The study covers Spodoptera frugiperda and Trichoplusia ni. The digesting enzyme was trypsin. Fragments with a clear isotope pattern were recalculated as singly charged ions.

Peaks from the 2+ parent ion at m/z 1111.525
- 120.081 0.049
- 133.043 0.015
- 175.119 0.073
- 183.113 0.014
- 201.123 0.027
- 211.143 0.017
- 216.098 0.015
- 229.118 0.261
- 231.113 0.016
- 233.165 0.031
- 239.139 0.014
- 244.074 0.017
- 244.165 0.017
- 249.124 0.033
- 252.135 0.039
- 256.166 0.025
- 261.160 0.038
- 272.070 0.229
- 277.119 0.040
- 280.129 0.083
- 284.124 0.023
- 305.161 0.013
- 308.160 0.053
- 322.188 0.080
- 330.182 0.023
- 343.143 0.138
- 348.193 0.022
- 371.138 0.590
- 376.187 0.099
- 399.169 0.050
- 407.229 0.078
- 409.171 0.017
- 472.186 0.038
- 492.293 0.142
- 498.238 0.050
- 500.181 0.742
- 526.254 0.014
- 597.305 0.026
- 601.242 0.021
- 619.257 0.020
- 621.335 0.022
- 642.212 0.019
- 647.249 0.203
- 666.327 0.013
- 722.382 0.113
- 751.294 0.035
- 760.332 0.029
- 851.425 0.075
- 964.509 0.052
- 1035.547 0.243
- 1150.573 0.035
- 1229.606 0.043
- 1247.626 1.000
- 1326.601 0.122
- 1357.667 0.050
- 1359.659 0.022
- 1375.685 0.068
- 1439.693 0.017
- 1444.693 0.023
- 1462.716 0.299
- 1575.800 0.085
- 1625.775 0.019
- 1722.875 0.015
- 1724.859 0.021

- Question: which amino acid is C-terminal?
  Arginine (R).

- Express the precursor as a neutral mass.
  Evaluating 2 × (m/z − 1.00728) gives 2221.035 Da.

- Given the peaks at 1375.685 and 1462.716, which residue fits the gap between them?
  The step is 87.031; serine (S) has residue mass 87.032 and matches it.

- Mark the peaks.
  - 175.119: y1
- 322.188: y2
- 492.293: y4
- 621.335: y5
- 722.382: y6
- 851.425: y7
- 964.509: y8
- 1035.547: y9
- 1150.573: y10
- 1247.626: y11
- 1375.685: y12
- 1462.716: y13
- 1575.800: y14
- 1722.875: y15
- 272.070: b2
- 371.138: b3
- 500.181: b4
- 647.249: b5
- 760.332: b6
- 305.161: y2-17
- 1229.606: y11-18
- 1357.667: y12-18
- 244.074: a2
- 343.143: a3
- 472.186: a4
- 619.257: a5
- 183.113: int. LS-18
- 201.123: int. LS
- 216.098: int. SQ
- 229.118: int. VE
- 233.165: int. FL-28
- 249.124: int. EF-28
- 261.160: int. FL
- 277.119: int. EF
- 284.124: int. PDA
- 330.182: int. FLS-18
- 348.193: int. FLS
- 376.187: int. VEF
- 526.254: int. PDALE
- 120.081: immonium F
- 133.043: immonium C(cam)

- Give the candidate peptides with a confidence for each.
  [-17.0265]-QC[+57.0215]VEFLSQPDALETEGIFR (99%)

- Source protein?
  Rho GTPase-activating protein 1 (LOC118262144, A0A9R0CTV1, Spodoptera frugiperda), residues 325 to 343; number of other genes with the same peptide: 1.

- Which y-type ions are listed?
  y1, y2, y4, y5, y6, y7, y8, y9, y10, y11, y12, y13, y14 and y15.

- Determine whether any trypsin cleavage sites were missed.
  None.

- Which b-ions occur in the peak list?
  b2, b3, b4, b5 and b6.